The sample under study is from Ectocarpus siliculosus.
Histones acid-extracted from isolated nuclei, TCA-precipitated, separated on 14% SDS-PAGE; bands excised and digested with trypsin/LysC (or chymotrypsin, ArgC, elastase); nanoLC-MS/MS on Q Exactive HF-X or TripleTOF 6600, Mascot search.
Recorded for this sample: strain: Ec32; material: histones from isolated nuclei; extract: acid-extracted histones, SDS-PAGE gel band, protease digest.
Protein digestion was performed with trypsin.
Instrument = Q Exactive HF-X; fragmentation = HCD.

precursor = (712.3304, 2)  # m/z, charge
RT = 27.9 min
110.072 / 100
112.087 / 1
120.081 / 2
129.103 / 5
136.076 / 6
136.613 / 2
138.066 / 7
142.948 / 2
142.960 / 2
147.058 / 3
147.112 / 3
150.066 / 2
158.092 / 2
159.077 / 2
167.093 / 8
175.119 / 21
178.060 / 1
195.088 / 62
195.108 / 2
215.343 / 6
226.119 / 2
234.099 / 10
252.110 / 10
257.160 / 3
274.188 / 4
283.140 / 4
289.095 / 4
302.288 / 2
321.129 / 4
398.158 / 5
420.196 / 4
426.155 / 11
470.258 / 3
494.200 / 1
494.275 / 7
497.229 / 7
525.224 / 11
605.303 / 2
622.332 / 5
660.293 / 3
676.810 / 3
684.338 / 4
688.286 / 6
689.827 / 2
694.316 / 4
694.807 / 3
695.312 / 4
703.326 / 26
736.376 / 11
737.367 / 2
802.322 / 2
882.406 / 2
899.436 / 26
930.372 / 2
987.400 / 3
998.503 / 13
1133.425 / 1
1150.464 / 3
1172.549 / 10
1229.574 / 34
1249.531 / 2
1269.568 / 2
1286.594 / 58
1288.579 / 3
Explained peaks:
| m/z | ion |
|---|---|
| 175.12 | y(1) |
| 274.19 | y(2) |
| 494.28 | y(4) |
| 622.33 | y(5) |
| 736.38 | y(6) |
| 899.44 | y(7) |
| 998.50 | y(8) |
| 1172.55 | y(9) |
| 1229.57 | y(10) |
| 1286.59 | y(11) |
| 195.09 | b(2) |
| 252.11 | b(3) |
| 426.16 | b(4) |
| 525.22 | b(5) |
| 688.29 | b(6) |
| 802.32 | b(7) |
| 987.40 | b(9) |
| 1150.46 | b(10) |
| 1249.53 | b(11) |
| 158.09 | y(1)-NH3 |
| 257.16 | y(2)-NH3 |
| 605.30 | y(5)-NH3 |
| 882.41 | y(7)-NH3 |
| 1269.57 | y(11)-NH3 |
| 234.10 | b(3)-H2O |
| 167.09 | a(2) |
| 398.16 | a(4) |
| 497.23 | a(5) |
| 660.29 | a(6) |
| 703.33 | parent-H2O++ |
| 289.10 | internal-GGC(pam) |
| 110.07 | immonium H |
| 112.09 | immonium R-NH3 |
| 136.08 | immonium Y |
Candidate: HGGC(pam)VYNQGYVR
Reliability: 0.90
Could also be: none in contention
Elemental formula: C61H90N20O18S
Theoretical neutral mass: 1422.6463 Da
Mass error: -0.0 ppm
Protein match: Adhesin-like protein (Esi_0238_0014, D7FSQ1)
Location: 148-159
Species: Ectocarpus siliculosus